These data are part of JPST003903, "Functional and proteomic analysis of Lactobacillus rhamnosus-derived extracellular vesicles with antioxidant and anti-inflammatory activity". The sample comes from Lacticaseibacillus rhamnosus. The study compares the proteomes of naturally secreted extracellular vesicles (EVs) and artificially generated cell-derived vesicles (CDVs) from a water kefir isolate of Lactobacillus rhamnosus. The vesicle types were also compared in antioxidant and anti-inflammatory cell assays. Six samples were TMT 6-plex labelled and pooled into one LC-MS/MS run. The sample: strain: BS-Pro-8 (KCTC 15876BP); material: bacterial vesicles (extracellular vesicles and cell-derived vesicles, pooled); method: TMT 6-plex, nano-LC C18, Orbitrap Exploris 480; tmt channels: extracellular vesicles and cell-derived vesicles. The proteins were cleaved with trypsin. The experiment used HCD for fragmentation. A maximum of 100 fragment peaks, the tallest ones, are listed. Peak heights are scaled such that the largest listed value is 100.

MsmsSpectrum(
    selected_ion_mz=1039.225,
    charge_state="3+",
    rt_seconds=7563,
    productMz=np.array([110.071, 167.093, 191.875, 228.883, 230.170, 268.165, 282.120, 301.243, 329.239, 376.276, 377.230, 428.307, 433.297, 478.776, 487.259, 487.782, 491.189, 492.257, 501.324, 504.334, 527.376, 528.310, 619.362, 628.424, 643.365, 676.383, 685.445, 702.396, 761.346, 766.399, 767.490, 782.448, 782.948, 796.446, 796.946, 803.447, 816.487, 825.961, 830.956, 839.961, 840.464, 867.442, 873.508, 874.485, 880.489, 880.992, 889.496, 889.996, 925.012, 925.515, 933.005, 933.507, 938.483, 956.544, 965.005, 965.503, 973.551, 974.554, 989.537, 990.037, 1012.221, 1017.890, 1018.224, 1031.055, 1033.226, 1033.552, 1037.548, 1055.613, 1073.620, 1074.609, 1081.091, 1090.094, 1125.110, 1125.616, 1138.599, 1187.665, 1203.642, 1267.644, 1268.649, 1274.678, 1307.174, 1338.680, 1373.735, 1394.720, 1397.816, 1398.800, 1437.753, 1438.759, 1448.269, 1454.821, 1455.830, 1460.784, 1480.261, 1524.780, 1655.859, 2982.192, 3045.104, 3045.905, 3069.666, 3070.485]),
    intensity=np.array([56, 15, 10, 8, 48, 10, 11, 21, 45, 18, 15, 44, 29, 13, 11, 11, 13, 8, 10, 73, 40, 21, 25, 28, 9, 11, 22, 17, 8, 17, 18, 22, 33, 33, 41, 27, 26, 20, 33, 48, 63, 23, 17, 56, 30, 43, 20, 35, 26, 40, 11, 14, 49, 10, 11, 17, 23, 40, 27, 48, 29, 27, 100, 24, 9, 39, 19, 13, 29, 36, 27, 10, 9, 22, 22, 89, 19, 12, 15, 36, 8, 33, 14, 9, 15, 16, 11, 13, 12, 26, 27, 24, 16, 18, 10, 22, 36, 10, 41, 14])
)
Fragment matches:
376.276 y1
433.297 y2
504.334 y3
619.362 y4
766.399 y5
867.442 y6
938.483 y7
1037.548 y8
1138.599 y9
1267.644 y10
1338.680 y11
1437.753 y12
1524.780 y13
965.005 y17^2
329.239 b1
428.307 b2
527.376 b3
628.424 b4
685.445 b5
816.487 b6
873.508 b7
974.554 b8
1073.620 b9
1187.665 b10
1397.816 b12
1454.821 b13
796.446 b14^2
839.961 b15^2
889.496 b16^2
925.012 b17^2
989.537 b18^2
1125.110 b21^2
702.396 y5-CH4SO
803.447 y6-CH4SO
874.485 y7-CH4SO
973.551 y8-CH4SO
1203.642 y10-CH4SO
1274.678 y11-CH4SO
1460.784 y13-CH4SO
933.005 y17-CH4SO^2
956.544 b8-H2O
1055.613 b9-H2O
830.956 b15-H2O^2
880.489 b16-H2O^2
1031.055 b19-H2O^2
301.243 a1
1017.890 parent-CH4SO^3
1033.226 parent-H2O^3
1033.552 parent-NH3^3
268.165 PLG internal
282.120 GHS internal
492.257 PLGHS internal
110.071 Imm-H
230.170 cleaved tag
796.946 b14^2 M+1
840.464 b15^2 M+1
880.992 b16-H2O^2 M+1
889.996 b16^2 M+1
925.515 b17^2 M+1
933.507 y17-CH4SO^2 M+1
965.503 y17^2 M+1
990.037 b18^2 M+1
1125.616 b21^2 M+1
1268.649 y10 M+1
1438.759 y12 M+1
1455.830 b13 M+1
Suggested sequence: [TMT6plex]-VVVTGMGTVNPLGHSVAETVATM[Oxidation]DAGK[TMT6plex] - 99%
Mods: a TMT 6/10/11-plex tag on the N-terminus, oxidation on M23 and a TMT 6/10/11-plex tag on K27 | Neutral mass: 3114.653 Da